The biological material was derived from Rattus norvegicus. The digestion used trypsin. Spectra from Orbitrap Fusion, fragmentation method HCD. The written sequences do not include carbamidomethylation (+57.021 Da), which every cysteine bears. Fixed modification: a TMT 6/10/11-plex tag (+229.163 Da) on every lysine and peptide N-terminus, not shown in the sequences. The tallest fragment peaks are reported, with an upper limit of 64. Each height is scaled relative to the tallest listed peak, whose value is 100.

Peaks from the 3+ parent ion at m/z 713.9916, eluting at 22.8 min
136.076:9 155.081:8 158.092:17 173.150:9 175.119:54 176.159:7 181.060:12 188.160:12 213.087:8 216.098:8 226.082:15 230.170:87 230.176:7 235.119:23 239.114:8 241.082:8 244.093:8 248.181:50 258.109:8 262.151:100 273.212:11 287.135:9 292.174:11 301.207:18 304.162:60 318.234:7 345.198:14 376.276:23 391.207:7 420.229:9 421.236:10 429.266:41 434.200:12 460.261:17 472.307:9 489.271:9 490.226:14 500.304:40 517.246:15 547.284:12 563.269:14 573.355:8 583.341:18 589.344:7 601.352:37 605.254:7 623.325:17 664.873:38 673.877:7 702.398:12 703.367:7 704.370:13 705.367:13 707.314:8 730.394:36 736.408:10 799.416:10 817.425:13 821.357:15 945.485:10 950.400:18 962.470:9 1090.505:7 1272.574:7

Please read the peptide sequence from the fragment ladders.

Neutral precursor mass: 2138.953 Da, from m/z 713.9916 at charge 3+.

y ions: C-terminus first, starting mass water plus a proton (19.018):
y1 175.119: +156.101 = R
y2 262.151: +87.032 = S
y4 434.200: +172.049 = maybe D + G; order not shown
y5 547.284: +113.084 = L/I
y6 707.314: +160.030 = C(+57.02)
y7 821.357: +114.043 = N
y8 950.400: +129.043 = E
The last y ion falls 1189.56 short of MH+, which corresponds to a gap that this step does not resolve

The b ladder begins at 1.007 (a proton) and is read from the N-terminus:
b1 301.207: +300.200 = A with the terminal +229.16
b2 429.266: +128.059 = Q
b3 500.304: +71.038 = A
b4 601.352: +101.048 = T
b5 730.394: +129.042 = E
b6 817.425: +87.031 = S
b7 945.485: +128.060 = Q

Between the cleavages of b 945.485 and y 950.400, by the precursor mass: 245.08 = maybe M + N; order not shown

Reading, N- to C-terminus: AQATESQ<245.08>ENCL<172.049>SR (unresolved stretches are given as masses). L is written for L/I.

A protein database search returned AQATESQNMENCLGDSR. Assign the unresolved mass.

245.08 = NM (calculated 245.083)
172.049 = GD (calculated 172.048)
Its calculated mass is 2138.952 Da, and the precursor gives 2138.953.

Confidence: very strong
Annotation: 158.092: y1-NH3; 175.119: y1; 216.098: int(SQ); 226.082: int(EN-H2O); 230.170: whole tag; 244.093: int(EN); 262.151: y2; 273.212: a1; 301.207: b1; 429.266: b2; 434.200: y4; 472.307: a3; 500.304: b3; 547.284: y5; 573.355: a4; 583.341: b4-H2O; 601.352: b4; 702.398: a5; 707.314: y6; 730.394: b5; 799.416: b6-H2O; 817.425: b6; 821.357: y7; 945.485: b7; 950.400: y8